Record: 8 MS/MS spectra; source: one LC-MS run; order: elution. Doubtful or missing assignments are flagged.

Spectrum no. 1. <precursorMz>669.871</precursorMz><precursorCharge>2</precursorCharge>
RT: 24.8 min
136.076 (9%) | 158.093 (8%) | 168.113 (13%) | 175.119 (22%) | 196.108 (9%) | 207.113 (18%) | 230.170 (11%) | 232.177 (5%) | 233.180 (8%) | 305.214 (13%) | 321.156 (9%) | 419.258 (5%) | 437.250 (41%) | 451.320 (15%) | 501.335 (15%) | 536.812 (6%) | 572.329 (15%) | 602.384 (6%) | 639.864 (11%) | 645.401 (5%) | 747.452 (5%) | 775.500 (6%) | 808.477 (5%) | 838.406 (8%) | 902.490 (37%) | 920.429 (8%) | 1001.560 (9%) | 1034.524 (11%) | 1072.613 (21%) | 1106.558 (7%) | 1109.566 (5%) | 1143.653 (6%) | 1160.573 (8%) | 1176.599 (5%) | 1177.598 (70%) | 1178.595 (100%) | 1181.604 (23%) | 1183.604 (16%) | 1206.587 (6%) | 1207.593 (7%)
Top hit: (tmtpro)-PVTQGDVYR (0.98)
Modifications: a TMTpro tag on the N-terminus | Monoisotopic mass: 1337.7264 Da | Intensity explained: 29% | Cleavages seen: 5 of 8 | Protein match: Rho-associated protein kinase 1 (Rock1, P70335)
Fragment assignments: [(136.076, "immonium Y"), (158.093, "y1-NH3"), (175.119, "y1"), (305.214, "intact tag"), (321.156, "y2-NH3"), (437.250, "y3"), (501.335, "b2"), (602.384, "b3"), (838.406, "y7"), (902.490, "b6"), (1001.560, "b7")]

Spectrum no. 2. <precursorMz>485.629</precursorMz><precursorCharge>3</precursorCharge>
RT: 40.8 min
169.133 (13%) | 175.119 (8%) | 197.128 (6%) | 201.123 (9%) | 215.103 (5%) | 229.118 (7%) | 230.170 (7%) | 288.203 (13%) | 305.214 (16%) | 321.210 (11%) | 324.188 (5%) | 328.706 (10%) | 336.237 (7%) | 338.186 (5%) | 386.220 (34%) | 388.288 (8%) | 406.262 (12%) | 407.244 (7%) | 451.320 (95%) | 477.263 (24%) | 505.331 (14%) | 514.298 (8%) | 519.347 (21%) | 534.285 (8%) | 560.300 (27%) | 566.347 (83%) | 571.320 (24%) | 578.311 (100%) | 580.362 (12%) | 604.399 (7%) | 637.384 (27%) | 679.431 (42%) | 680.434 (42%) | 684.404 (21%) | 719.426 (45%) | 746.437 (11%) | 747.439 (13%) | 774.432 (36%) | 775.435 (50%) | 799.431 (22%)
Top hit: (tmtpro)-TVVDVGEK(tmtpro) (0.85)
Modifications: a TMTpro tag on the N-terminus and a TMTpro tag on K8 | Monoisotopic mass: 1453.8637 Da | Intensity explained: 25% | Cleavages seen: 7 of 7
Fragment assignments: [(305.214, "intact tag"), (406.262, "b1"), (451.320, "y1"), (505.331, "b2"), (580.362, "y2"), (604.399, "b3"), (637.384, "y3"), (719.426, "b4")]

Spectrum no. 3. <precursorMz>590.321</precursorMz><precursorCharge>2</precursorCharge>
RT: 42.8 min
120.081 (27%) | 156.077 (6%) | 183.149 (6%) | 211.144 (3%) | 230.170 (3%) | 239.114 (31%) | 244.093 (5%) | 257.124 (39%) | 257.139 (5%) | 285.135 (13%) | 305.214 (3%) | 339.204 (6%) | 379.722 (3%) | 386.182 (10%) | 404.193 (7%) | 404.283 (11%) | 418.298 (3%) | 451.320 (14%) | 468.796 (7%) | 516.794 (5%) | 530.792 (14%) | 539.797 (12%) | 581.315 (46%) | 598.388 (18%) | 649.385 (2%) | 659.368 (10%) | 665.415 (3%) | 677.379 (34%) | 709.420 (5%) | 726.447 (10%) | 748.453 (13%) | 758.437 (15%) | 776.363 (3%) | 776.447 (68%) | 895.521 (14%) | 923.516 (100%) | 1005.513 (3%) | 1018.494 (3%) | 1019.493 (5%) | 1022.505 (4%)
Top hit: (tmtpro)-VGESVFHT (0.98)
Modifications: a TMTpro tag on the N-terminus | Monoisotopic mass: 1178.6256 Da | Intensity explained: 79% | Cleavages seen: 5 of 7 | Protein match: NADH dehydrogenase [ubiquinone] 1 alpha subcomplex subunit 13 (Ndufa13, Q9ERS2)
Fragment assignments: [(120.081, "immonium F"), (239.114, "y2-H2O"), (257.124, "y2"), (257.139, "internal-FH-CO"), (285.135, "internal-FH"), (305.214, "intact tag"), (386.182, "y3-H2O"), (404.193, "y3"), (404.283, "b1"), (530.792, "b7^2+"), (581.315, "prec-H2O^2+"), (649.385, "a4"), (659.368, "b4-H2O"), (677.379, "b4"), (748.453, "a5"), (758.437, "b5-H2O"), (776.363, "y7"), (776.447, "b5"), (895.521, "a6"), (923.516, "b6")]

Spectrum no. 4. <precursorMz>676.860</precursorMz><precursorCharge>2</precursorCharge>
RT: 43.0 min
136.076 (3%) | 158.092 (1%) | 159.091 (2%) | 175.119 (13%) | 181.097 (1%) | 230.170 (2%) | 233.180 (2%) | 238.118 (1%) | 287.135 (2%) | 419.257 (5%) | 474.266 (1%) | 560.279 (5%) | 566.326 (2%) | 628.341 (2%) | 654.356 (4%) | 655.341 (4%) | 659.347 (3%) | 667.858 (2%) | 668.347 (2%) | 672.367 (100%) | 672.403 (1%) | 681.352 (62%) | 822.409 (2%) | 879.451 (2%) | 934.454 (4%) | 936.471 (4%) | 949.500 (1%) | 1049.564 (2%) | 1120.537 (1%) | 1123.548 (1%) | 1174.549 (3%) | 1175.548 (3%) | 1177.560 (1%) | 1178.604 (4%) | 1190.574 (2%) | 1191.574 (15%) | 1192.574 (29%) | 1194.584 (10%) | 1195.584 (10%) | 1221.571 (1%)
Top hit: (tmtpro)-NFDPTGLER (0.99)
Modifications: a TMTpro tag on the N-terminus | Monoisotopic mass: 1351.7057 Da | Intensity explained: 67% | Cleavages seen: 7 of 8 | Protein match: ATPase family AAA domain-containing protein 3A (Atad3a, Q925I1)
Fragment assignments: [(158.092, "y1-NH3"), (175.119, "y1"), (287.135, "y2-NH3"), (419.257, "b1"), (474.266, "y4"), (566.326, "b2"), (654.356, "y6-H2O"), (655.341, "y6-NH3"), (667.858, "prec-H2O^2+"), (668.347, "prec-NH3^2+"), (672.367, "y6"), (681.352, "b3"), (879.451, "b5"), (934.454, "y8"), (936.471, "b6"), (1049.564, "b7"), (1178.604, "b8")]

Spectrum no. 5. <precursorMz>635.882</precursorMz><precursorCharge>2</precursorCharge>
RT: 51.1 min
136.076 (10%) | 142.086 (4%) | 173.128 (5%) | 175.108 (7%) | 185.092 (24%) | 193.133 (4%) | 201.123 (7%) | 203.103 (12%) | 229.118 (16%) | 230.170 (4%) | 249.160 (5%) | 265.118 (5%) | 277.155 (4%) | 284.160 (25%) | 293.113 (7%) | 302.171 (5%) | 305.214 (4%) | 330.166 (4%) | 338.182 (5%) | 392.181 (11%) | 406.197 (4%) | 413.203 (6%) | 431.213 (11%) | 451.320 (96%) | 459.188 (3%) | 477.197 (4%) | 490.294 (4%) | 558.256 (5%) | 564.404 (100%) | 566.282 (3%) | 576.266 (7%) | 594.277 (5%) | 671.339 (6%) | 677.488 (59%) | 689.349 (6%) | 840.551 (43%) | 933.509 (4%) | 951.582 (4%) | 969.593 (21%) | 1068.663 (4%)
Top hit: TTVEYLIK(tmtpro) (0.99)
Modifications: a TMTpro tag on K8 | Monoisotopic mass: 1269.7505 Da | Intensity explained: 92% | Cleavages seen: 6 of 7 | Protein match: Acetyl-CoA carboxylase 1 (Acaca, Q5SWU9)
Fragment assignments: [(136.076, "immonium Y"), (173.128, "internal-TV-CO"), (175.108, "a2"), (185.092, "b2-H2O"), (201.123, "internal-TV"), (203.103, "b2"), (229.118, "internal-VE"), (249.160, "internal-YL-CO"), (265.118, "internal-EY-CO"), (277.155, "internal-YL"), (284.160, "b3-H2O"), (293.113, "internal-EY"), (302.171, "b3"), (305.214, "intact tag"), (330.166, "internal-TVE"), (392.181, "internal-VEY"), (406.197, "internal-EYL"), (413.203, "b4-H2O"), (431.213, "b4"), (451.320, "y1"), (564.404, "y2"), (566.282, "a5"), (576.266, "b5-H2O"), (594.277, "b5"), (677.488, "y3"), (689.349, "b6-H2O"), (840.551, "y4"), (951.582, "y5-H2O"), (969.593, "y5"), (1068.663, "y6")]

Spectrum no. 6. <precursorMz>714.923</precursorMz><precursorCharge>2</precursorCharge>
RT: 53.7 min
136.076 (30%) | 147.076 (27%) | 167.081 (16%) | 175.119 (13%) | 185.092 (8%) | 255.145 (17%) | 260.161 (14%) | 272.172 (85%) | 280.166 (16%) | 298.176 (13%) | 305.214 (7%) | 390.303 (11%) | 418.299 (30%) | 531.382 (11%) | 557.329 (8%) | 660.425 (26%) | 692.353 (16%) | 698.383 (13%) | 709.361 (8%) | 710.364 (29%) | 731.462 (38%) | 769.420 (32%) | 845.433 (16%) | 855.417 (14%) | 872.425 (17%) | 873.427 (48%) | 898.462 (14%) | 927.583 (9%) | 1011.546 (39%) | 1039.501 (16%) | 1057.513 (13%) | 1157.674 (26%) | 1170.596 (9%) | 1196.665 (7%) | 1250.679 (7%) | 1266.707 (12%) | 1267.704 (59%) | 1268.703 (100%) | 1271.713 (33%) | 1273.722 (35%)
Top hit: (tmtpro)-ILEAPVTEPR (0.99)
Modifications: a TMTpro tag on the N-terminus | Monoisotopic mass: 1427.8309 Da | Intensity explained: 42% | Cleavages seen: 7 of 9 | Protein match: Vacuolar protein sorting-associated protein 52 homolog (Vps52, Q8C754)
Fragment assignments: [(175.119, "y1"), (255.145, "y2-NH3"), (272.172, "y2"), (280.166, "internal-PVT-H2O"), (298.176, "internal-PVT"), (305.214, "intact tag"), (390.303, "a1"), (418.299, "b1"), (531.382, "b2"), (660.425, "b3"), (698.383, "y6"), (731.462, "b4"), (769.420, "y7"), (898.462, "y8"), (927.583, "b6"), (1011.546, "y9"), (1157.674, "b8")]

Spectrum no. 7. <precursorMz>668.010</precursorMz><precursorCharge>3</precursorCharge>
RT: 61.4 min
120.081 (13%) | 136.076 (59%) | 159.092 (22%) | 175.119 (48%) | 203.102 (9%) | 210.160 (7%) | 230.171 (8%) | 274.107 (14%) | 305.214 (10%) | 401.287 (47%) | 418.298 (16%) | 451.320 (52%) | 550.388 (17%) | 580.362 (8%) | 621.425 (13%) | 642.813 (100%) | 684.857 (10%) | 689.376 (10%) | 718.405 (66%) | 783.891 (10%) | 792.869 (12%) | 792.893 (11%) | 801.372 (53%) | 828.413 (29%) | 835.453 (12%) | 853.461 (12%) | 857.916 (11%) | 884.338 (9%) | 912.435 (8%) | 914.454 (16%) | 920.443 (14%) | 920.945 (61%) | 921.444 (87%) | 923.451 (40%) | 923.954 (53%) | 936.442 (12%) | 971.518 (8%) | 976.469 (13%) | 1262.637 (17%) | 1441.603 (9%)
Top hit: (tmtpro)-IGAGDYQPTEQDILR with a sodium ion in place of a proton (+21.982 Da) (unlocalised) (0.40)
Fragment assignments: [(136.076, "immonium Y"), (175.119, "y1"), (305.214, "intact tag"), (401.287, "y3"), (418.298, "b1"), (642.813, "y10^2+"), (718.405, "b5"), (792.869, "y14^2+"), (976.469, "y8-NH3")]

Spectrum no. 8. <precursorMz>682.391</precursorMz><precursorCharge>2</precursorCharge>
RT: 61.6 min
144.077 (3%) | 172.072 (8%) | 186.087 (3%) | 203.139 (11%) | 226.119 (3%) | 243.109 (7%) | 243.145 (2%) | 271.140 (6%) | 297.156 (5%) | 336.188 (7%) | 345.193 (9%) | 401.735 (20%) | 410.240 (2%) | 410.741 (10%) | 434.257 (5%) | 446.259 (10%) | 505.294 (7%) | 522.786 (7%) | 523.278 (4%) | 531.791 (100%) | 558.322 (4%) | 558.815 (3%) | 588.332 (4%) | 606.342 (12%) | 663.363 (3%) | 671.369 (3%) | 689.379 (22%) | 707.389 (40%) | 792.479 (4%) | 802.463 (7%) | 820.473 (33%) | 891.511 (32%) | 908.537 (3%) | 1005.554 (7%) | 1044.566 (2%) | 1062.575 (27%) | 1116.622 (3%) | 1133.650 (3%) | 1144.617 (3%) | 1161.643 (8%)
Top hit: (tmtpro)-EATTLANGVLA (0.99)
Modifications: a TMTpro tag on the N-terminus | Monoisotopic mass: 1362.7679 Da | Intensity explained: 56% | Cleavages seen: 9 of 10 | Protein match: Programmed cell death 6-interacting protein (Pdcd6ip, Q9WU78)
Fragment assignments: [(144.077, "internal-NG-CO"), (172.072, "internal-NG"), (186.087, "internal-AN"), (203.139, "y2"), (243.109, "internal-ANG"), (271.140, "internal-NGV"), (434.257, "b1"), (505.294, "b2"), (588.332, "b3-H2O"), (606.342, "b3"), (689.379, "b4-H2O"), (707.389, "b4"), (792.479, "a5"), (802.463, "b5-H2O"), (820.473, "b5"), (891.511, "b6"), (1005.554, "b7"), (1044.566, "b8-H2O"), (1062.575, "b8"), (1133.650, "a9"), (1144.617, "b9-NH3"), (1161.643, "b9")]

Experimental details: In terms of species, the sample is from Mus musculus. Proteolytic enzyme: trypsin. For these spectra the fragmentation method was HCD.